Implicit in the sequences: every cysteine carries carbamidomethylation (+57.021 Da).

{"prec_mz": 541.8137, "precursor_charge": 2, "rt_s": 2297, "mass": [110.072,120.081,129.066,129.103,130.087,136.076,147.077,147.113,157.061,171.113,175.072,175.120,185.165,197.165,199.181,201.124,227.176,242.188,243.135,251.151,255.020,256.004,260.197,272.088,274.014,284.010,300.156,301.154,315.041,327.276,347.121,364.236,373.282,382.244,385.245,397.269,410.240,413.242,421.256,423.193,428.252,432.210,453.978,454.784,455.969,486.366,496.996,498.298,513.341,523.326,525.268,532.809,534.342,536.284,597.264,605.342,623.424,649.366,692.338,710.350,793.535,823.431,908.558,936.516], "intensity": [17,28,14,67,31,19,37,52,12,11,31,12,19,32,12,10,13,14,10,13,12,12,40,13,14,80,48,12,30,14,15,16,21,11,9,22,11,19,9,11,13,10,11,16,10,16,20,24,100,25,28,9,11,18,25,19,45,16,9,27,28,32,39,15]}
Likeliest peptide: SSDGIHIILK (almost certain, 99%)
Calculated mass: 1081.6132 Da; Mass error: -0.3 ppm; Intensity explained: 51%; Bonds covered: 9 of 9; Source protein: Upstream-binding protein 1 (UBP1, Q9NZI7); Species: Homo sapiens; Observed mass: 1081.613 Da; Residues the ladder does not order: none
Annotation:
110.072 immonium H
129.103 y1-H2O
130.087 y1-NH3
147.077 a2
147.113 y1
157.061 b2-H2O
171.113 GI internal
175.072 b2
199.181 II-CO internal
227.176 II internal
242.188 y2-H2O
251.151 IH internal
260.197 y2
272.088 b3-H2O
347.121 b4
364.236 IHI internal
373.282 y3
397.269 y7 2+
421.256 GIHI internal
454.784 y8 2+
486.366 y4
498.298 y9 2+
532.809 prec-H2O 2+
597.264 b6
623.424 y5
692.338 b7-H2O
710.350 b7
793.535 y7
823.431 b8
908.558 y8
936.516 b9

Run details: Source organism: Homo sapiens. MS2 fragmentation method: HCD.